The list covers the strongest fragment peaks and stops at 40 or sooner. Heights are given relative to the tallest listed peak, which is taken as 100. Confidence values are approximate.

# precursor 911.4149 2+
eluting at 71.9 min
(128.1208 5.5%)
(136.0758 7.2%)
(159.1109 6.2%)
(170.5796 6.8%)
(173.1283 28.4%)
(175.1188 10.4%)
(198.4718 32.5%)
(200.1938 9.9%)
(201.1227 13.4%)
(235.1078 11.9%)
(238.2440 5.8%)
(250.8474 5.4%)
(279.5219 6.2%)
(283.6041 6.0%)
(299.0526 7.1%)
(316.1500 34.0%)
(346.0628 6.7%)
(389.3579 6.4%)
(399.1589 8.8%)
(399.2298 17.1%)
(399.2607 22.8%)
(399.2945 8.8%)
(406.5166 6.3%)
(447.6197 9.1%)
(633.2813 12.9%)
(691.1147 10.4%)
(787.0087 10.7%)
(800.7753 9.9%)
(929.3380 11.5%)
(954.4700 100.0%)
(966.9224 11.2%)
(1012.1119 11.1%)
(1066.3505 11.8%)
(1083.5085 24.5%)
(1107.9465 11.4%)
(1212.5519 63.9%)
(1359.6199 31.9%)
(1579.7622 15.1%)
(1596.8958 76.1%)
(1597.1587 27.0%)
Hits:
1. SLDFFEEPNYEYLR	99%
Modified residues: none
Elemental formula: C85H116N18O27
Calculated mass: 1820.8257 Da
Precursor error: -5.8 ppm
Intensity explained: 43%
Cleavages seen: 7 of 13
Protein match: non-specific serine/threonine protein kinase (A0A3Q0KTY2)
Protein's organism: Schistosoma mansoni
Peak annotations: Imm-Y (136.08), a2+ (173.13), y1+ (175.12), b2+ (201.12), b3+ (316.15), y7+ (954.47), y8+ (1083.51), y9+ (1212.55), y10+ (1359.62)

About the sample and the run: Origin (species): Schistosoma mansoni. The proteins were cleaved with trypsin. Acquisition was done on Q Exactive HF.